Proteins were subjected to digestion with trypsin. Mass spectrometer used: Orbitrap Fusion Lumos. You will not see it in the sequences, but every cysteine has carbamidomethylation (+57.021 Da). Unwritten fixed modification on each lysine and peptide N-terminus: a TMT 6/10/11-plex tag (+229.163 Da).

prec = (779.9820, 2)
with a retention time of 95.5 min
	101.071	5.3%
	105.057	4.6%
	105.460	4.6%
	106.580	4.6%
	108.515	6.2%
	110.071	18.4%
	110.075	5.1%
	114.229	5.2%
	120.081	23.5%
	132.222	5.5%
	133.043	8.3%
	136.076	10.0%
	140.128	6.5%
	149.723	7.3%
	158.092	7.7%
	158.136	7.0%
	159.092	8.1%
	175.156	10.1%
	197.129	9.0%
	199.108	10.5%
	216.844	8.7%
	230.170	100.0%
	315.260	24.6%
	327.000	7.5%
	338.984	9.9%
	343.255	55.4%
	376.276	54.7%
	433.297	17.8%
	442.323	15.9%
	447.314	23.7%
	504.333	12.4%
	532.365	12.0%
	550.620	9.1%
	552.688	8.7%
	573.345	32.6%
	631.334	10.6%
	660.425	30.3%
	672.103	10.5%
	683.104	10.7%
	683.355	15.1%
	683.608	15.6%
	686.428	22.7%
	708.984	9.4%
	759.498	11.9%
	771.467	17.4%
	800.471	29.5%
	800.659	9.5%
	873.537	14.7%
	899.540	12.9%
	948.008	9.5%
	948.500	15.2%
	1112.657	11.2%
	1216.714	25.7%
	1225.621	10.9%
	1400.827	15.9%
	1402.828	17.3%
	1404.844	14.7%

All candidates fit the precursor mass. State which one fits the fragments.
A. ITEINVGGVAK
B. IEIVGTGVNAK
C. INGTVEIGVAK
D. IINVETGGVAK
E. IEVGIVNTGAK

ITEINVGGVAK, choice A. Series b and y, matched ions: 12 for A, 7 for B, 5 for C, 7 for D and 6 for E.

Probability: 0.99
Marked peaks: 376.276: y1, 447.314: y2, 660.425: y5, 759.498: y6, 873.537: y7, 1216.714: y10, 343.255: b1, 573.345: b3, 686.428: b4, 800.471: b5, 899.540: b6, 1112.657: b9, 315.260: a1, 771.467: precursor-NH3++, 230.170: intact tag